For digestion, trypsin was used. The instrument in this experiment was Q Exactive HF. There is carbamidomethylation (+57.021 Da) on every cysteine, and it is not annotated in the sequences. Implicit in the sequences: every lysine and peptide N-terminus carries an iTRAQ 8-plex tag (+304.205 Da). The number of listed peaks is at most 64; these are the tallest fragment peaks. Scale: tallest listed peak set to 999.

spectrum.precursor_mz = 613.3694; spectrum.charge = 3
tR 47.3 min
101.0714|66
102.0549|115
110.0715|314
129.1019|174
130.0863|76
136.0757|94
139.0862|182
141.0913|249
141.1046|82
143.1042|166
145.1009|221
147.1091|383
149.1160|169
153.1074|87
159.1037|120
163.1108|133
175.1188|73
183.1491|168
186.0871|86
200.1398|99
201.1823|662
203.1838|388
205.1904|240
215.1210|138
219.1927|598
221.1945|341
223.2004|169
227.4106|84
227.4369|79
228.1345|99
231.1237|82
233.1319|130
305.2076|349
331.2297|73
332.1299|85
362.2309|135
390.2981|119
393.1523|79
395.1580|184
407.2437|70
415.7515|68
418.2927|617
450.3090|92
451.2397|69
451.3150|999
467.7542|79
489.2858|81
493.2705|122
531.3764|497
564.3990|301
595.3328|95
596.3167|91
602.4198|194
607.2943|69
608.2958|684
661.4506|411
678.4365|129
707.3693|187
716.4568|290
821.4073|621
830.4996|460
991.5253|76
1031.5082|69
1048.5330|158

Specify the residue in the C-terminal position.
The residue is lysine (K).

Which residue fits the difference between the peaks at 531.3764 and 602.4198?
The residue mass of alanine (A) is 71.0371, which matches the gap of 71.0434.

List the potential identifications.
LIANNFAEPLK
Assignment confidence: 0.99

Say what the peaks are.
451.3150 y1 | 418.2927 b1 | 531.3764 b2 | 830.4996 b5 | 661.4506 y3 | 564.3990 y2 | 716.4568 b4 | 602.4198 b3 | 390.2981 a1 | 102.0549 immonium E | 331.2297 y3++

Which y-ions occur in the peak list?
y1, y2 and y3.

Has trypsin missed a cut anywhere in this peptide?
Missed cleavages: none.